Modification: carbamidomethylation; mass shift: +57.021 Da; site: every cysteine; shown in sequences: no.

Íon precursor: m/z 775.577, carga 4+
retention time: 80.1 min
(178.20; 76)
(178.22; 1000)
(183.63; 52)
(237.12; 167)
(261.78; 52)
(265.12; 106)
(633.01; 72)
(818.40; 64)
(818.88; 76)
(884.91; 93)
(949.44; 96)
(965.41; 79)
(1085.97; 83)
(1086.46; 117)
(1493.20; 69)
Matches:
- TYADYESVNECMEGVCK[GG]MYEEHLK: uncertain
Observed mass: 3098.279 Da
Peak annotations:
237.12 a(2)
265.12 b(2)
818.40 y(6)
818.88 y(12)^2+
949.44 y(7)
1085.97 y(16)^2+

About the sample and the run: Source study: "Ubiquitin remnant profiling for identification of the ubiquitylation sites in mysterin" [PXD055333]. The specimen is from Homo sapiens. The sample: strain: HEK293T; material: cells; extract: K-ε-GG ubiquitin remnant peptide enrichment. Digested with trypsin. The peptide ions were fragmented by HCD; the mass spectrometer was Orbitrap Fusion Lumos.